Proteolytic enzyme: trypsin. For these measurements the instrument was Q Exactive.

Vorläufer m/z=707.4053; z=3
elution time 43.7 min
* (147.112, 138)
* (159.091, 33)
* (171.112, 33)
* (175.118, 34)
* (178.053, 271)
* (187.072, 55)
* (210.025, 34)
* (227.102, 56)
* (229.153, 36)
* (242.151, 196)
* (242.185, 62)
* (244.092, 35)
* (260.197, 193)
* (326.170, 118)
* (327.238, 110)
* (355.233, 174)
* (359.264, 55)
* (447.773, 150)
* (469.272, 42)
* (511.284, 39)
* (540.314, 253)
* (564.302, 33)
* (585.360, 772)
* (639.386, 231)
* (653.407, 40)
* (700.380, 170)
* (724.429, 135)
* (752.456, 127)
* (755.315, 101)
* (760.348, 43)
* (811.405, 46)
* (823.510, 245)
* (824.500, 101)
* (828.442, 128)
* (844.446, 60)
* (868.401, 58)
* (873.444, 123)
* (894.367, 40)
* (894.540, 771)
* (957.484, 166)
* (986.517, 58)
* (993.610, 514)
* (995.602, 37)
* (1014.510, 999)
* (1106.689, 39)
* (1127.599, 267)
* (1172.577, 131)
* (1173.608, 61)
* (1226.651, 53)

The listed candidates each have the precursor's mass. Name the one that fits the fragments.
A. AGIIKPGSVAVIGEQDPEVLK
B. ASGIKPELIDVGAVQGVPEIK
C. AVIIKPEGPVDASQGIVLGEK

The answer is A. A count of matched b and y ions gives 19 for A, 3 for B and 2 for C.

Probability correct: 0.99
Assigned peaks: 147.112 y1; 260.197 y2; 359.264 y3; 585.360 y5; 700.380 y6; 828.442 y7; 957.484 y8; 1014.510 y9; 1127.599 y10; 564.302 y10(2+); 1226.651 y11; 242.151 b3; 355.233 b4; 724.429 b8; 823.510 b9; 894.540 b10; 447.773 b10(2+); 993.610 b11; 1106.689 b12; 242.185 y2-H2O; 811.405 y7-NH3; 327.238 a4; 171.112 internal GI; 187.072 internal GE; 227.102 internal PE; 244.092 internal QD; 326.170 internal PEV; 511.284 internal PGSVAV